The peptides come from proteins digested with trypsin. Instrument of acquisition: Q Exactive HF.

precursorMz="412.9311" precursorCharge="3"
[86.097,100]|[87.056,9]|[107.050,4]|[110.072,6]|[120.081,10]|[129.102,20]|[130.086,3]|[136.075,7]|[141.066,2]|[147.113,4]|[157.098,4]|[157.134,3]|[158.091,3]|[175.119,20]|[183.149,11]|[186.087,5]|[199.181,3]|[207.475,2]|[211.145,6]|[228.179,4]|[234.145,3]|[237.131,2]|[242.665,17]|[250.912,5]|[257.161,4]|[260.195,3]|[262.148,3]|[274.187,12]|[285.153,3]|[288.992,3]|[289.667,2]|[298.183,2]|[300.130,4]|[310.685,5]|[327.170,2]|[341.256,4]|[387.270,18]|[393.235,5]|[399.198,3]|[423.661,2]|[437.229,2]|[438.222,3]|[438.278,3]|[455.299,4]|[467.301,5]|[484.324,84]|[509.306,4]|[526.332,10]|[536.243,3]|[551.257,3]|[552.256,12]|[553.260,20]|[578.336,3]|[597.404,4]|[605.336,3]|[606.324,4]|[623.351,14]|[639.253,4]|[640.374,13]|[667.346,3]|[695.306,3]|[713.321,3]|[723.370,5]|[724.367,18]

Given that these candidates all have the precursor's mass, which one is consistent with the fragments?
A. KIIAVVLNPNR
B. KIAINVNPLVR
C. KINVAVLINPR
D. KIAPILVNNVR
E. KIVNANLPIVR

E fits best. A count of matched b and y ions gives 1 for A, 5 for B, 3 for C, 2 for D and 10 for E.

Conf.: 99%
Explained peaks: 86.097 immonium L/I; 87.056 immonium N; 158.091 y1-NH3+; 175.119 y1+; 183.149 internal-LP-CO; 186.087 internal-NA; 211.145 internal-LP; 242.665 y4++; 257.161 y2-NH3+; 274.187 y2+; 285.153 internal-VNA; 300.130 internal-NAN; 341.256 b3+; 387.270 y3+; 399.198 internal-VNAN; 438.278 b4-NH3+; 455.299 b4+; 467.301 y4-NH3+; 484.324 y4+; 509.306 b5-NH3+; 526.332 b5+; 597.404 y5+; 623.351 b6-NH3+; 640.374 b6+